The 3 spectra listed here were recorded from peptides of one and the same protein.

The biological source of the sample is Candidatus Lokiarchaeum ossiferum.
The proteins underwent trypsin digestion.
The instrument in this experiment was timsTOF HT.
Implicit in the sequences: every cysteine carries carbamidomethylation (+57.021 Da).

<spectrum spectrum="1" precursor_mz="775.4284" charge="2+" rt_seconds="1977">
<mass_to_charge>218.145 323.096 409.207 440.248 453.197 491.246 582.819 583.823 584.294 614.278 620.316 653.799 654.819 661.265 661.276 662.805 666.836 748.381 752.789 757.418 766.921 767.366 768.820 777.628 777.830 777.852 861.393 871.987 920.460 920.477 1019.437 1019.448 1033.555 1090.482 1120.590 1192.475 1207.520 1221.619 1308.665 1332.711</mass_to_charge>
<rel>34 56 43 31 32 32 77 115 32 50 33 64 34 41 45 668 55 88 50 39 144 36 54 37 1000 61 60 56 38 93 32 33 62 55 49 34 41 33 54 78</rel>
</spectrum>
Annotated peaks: 491.246 = y(5), 748.381 = y(8), 920.460 = y(10), 1033.555 = y(11), 1120.590 = y(12), 1221.619 = y(13), 1308.665 = y(14), 1332.711 = b(14), 766.921 = precursor-NH3 2+
Candidates:
* KLSTSITAGLSSADAK - secure, 99%

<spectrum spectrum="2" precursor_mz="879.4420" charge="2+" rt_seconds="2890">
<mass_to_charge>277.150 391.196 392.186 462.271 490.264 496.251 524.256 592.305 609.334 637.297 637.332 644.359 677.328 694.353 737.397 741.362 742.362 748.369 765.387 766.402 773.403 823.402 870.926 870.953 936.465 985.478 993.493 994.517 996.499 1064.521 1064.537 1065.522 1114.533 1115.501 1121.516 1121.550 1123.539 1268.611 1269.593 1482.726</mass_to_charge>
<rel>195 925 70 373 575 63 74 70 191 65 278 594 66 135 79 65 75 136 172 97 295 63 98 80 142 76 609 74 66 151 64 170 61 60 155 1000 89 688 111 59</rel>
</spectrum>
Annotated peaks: 644.359 = y(6), 773.403 = y(7), 936.465 = y(8), 993.493 = y(9), 1064.521 = y(10), 1121.550 = y(11), 1268.611 = y(12), 741.362 = y(14) 2+, 391.196 = b(3), 490.264 = b(4), 637.332 = b(5), 694.353 = b(6), 765.387 = b(7), 985.478 = b(9), 524.256 = y(10)-NH3 2+, 677.328 = b(6)-NH3, 748.369 = b(7)-NH3, 462.271 = a(4), 609.334 = a(5), 737.397 = a(7), 870.926 = precursor-NH3 2+, 1065.522 = y(10) isotope
Candidates:
* IYNVFGAGYEPTGEIK - secure, 99%

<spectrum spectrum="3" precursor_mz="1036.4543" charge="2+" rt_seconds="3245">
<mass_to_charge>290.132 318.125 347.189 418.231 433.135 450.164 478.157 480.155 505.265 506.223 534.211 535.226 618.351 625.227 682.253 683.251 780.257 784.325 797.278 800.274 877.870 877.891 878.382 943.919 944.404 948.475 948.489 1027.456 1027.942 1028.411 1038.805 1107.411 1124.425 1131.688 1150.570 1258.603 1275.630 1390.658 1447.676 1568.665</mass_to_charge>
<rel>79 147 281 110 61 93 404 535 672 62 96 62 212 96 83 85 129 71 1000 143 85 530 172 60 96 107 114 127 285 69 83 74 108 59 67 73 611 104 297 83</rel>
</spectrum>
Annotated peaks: 347.189 = y(3), 418.231 = y(4), 505.265 = y(5), 618.351 = y(6), 948.475 = y(9), 1275.630 = y(12), 1390.658 = y(13), 1447.676 = y(14), 877.891 = y(16) 2+, 318.125 = b(2), 478.157 = b(3), 625.227 = b(4), 682.253 = b(5), 797.278 = b(6), 1124.425 = b(9), 1258.603 = y(12)-NH3, 290.132 = a(2), 450.164 = a(3), 1027.456 = precursor-H2O 2+, 1027.942 = precursor-NH3 2+, 480.155 = int(CFGD)
Candidates:
* WMCFGDPTEGCLISAAEK - secure, 99%

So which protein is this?
Potassium-transporting ATPase ATP-binding subunit (NEF87_001576, A0ABY6HPD0).

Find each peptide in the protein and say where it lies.
KLSTSITAGLSSADAK (25-40), IYNVFGAGYEPTGEIK (381-396), WMCFGDPTEGCLISAAEK (431-448).

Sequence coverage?
50 of 961 residues covered (5%).